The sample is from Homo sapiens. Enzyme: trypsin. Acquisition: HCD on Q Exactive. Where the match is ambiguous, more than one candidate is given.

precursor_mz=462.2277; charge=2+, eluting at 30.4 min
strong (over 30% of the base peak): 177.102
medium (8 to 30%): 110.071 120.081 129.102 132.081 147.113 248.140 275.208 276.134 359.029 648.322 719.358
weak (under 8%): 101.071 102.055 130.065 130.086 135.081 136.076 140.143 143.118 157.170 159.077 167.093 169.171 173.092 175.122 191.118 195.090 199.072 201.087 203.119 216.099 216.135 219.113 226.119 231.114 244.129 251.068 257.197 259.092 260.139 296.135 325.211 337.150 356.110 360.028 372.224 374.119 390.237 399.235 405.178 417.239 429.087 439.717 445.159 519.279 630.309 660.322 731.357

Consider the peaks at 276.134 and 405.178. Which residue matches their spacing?
For a gap of 129.044, the match is glutamate (E), with residue mass 129.043.

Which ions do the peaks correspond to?
| m/z | ion |
|---|---|
| 147.113 | y1 |
| 275.208 | y2 |
| 390.237 | y3 |
| 519.279 | y4 |
| 260.139 | y4(2+) |
| 648.322 | y5 |
| 719.358 | y6 |
| 276.134 | b2 |
| 405.178 | b3 |
| 129.102 | y1-H2O |
| 130.086 | y1-NH3 |
| 257.197 | y2-H2O |
| 372.224 | y3-H2O |
| 630.309 | y5-H2O |
| 177.102 | a1 |
| 248.140 | a2 |
| 173.092 | internal-AE-CO |
| 201.087 | internal-AE |
| 216.135 | internal-DK-CO |
| 244.129 | internal-DK |
| 259.092 | internal-EE |
| 356.110 | internal-EED-H2O |
| 374.119 | internal-EED |
| 445.159 | internal-AEED |
| 102.055 | E immonium |
| 120.081 | F immonium |

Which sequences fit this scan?
(cam)-FAEEDKK (prob. 85%); alternatively anything else (prob. 15%)

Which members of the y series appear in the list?
y1, y2, y3, y4, y5 and y6.

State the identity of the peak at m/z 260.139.
mz=260.139; ion=y4(2+); description=the last 4 residues (EDKK), charge 2+

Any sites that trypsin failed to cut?
1, C-terminal to K6.

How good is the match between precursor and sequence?
From the calculated m/z, 462.2271, an error of +1.3 ppm follows.